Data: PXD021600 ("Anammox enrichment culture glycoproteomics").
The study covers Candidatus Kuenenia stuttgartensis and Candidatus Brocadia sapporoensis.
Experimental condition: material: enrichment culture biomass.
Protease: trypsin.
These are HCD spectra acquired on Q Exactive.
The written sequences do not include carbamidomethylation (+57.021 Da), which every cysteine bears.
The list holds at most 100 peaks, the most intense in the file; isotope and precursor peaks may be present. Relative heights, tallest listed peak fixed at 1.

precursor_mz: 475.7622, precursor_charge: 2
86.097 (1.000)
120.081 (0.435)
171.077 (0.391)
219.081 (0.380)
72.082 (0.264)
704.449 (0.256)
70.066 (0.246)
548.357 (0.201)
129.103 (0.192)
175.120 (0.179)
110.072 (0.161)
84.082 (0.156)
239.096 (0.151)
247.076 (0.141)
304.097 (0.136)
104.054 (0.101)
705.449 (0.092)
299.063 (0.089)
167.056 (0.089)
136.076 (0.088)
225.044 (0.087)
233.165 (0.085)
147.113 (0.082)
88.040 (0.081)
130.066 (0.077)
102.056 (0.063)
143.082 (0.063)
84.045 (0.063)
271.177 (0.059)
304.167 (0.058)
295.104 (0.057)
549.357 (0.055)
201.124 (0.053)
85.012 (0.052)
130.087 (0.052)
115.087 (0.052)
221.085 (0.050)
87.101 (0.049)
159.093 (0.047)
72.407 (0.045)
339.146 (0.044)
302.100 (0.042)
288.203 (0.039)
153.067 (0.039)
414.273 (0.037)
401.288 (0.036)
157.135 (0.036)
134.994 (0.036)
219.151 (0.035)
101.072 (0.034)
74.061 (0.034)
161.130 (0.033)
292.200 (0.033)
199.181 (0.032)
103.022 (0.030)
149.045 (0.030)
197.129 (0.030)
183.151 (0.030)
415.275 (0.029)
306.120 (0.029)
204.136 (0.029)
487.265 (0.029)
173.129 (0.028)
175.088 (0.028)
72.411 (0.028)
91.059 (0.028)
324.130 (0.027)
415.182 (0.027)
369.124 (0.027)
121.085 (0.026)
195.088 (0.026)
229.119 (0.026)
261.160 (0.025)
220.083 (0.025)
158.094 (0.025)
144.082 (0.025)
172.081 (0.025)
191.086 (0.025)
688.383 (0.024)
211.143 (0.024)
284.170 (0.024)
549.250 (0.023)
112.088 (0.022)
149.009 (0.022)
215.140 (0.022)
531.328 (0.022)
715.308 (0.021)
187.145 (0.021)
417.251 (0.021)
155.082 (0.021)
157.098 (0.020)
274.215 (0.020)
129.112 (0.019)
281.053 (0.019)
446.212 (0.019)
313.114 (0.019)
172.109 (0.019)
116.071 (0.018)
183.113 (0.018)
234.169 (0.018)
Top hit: DMGVFLIR - 99%
Formula: C43H71N11O11S
Monoisotopic mass: 949.5055 Da
Backbone bonds with an ion: 6 of 7
Observed mass: 949.510 Da
Fragment assignments: 86.097 -> Imm-L/I, 120.081 -> Imm-F, 219.081 -> a2, 72.082 -> Imm-V, 704.449 -> y6, 548.357 -> y4, 129.103 -> GV-CO internal, 175.120 -> y1, 247.076 -> b2, 304.097 -> b3, 104.054 -> Imm-M, 705.449 -> y6 M+1, 233.165 -> FL-CO internal, 88.040 -> a1, 271.177 -> y2-NH3, 304.167 -> GVF internal, 549.357 -> y4 M+1, 87.101 -> Imm-L/I M+1, 288.203 -> y2, 401.288 -> y3, 121.085 -> Imm-F M+1, 261.160 -> FL internal, 220.083 -> a2 M+1, 158.094 -> y1-NH3, 112.088 -> Imm-R-NH3, 531.328 -> y4-NH3, 417.251 -> GVFL internal, 157.098 -> GV internal, 234.169 -> FL-CO internal M+1